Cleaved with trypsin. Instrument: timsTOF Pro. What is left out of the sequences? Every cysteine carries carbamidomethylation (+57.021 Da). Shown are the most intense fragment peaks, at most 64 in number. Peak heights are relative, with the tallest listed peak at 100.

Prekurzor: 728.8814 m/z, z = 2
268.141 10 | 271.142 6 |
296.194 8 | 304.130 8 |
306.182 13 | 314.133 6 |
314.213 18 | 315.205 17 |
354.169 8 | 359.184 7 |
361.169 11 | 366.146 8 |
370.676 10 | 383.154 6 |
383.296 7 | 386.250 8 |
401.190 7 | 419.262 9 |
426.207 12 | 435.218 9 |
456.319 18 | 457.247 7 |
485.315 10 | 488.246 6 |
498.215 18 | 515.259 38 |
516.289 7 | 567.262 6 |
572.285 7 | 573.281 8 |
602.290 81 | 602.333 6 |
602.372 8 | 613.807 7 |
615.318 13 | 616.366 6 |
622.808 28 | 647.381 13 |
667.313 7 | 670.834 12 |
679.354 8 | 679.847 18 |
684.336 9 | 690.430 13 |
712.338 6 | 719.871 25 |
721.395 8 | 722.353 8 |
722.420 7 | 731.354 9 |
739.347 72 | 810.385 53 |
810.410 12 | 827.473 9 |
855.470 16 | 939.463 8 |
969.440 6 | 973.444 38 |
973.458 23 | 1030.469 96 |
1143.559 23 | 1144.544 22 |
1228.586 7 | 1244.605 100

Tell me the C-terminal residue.
Arginine (R).

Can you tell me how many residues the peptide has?
It contains 13 residues.

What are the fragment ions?
515.259 [y4+] | 602.290 [y5+ +S] | 739.347 [y6+ +H] | 810.385 [y7+ +A] | 973.444 [y8+ +Y] | 1030.469 [y9+ +G] | 1143.559 [y10+ +L] | 572.285 [y10++] | 1244.605 [y11+ +T] | 622.808 [y11++] | 679.354 [y12++ +L] | 314.213 [b3+ +VLT] | 647.381 [b6+ +LGY] | 855.470 [b8+ +AH] | 361.169 [y6-H2O++] | 613.807 [y11-H2O++] | 670.834 [y12-NH3++] | 296.194 [b3-H2O+] | 719.871 [prec-H2O++] | 314.133 [int(SPE)]

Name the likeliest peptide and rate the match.
VLTLGYAHSPENR
Estimated confidence: 99%

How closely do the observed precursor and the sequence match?
By calculation the m/z is 728.8808, which means an error of +0.8 ppm.

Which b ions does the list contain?
b3, b6 and b8.